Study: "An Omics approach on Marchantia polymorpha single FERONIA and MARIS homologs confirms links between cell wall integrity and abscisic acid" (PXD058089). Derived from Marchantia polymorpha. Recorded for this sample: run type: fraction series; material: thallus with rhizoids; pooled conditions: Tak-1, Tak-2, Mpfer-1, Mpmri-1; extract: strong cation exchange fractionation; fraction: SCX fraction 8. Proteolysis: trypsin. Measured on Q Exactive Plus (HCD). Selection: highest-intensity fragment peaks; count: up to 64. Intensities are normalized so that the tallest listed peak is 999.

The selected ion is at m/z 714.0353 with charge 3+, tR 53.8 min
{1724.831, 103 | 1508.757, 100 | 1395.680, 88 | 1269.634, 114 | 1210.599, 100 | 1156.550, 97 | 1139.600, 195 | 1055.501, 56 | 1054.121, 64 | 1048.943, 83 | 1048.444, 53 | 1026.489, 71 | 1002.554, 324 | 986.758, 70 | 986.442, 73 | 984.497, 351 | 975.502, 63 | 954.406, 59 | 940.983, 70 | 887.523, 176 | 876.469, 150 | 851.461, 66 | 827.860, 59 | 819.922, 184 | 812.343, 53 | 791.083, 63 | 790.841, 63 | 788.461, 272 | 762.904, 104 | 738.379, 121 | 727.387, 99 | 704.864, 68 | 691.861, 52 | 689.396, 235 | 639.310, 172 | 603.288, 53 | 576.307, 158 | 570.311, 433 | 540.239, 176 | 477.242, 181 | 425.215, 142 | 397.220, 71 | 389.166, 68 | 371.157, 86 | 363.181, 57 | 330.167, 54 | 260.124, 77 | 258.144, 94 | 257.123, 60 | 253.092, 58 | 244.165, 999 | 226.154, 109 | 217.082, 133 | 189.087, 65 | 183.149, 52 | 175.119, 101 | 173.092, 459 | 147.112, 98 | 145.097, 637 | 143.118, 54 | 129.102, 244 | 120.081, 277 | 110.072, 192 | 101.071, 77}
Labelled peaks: 244.165 y2 | 145.097 a2 | 173.092 b2 | 984.497 y18^2 | 129.102 y1-18 | 110.072 imm H | 819.922 y15^2 | 876.469 y16^2 | 217.082 int. SE | 1269.634 y11 | 226.154 y2-18 | 762.904 y14^2 | 727.387 y13^2 | 147.112 y1 | 1156.550 y10 | 258.144 int. EK | 371.157 b4-18 | 260.124 b3 | 101.071 imm Q | 940.983 y17^2 | 389.166 b4 | 189.087 int. TS | 975.502 y18-18^2 | 257.123 int. NAA | 1055.501 y9 | 330.167 int. SEL | 691.861 y12^2
ID: TASELNAAILTSQSHEKDPK, secure
Formula: C90H150N26O34 | Precursor mass error: +1.5 ppm | Share of listed intensity explained: 51% | Backbone bonds with an ion: 12 of 19 | Precursor neutral mass: 2139.084 Da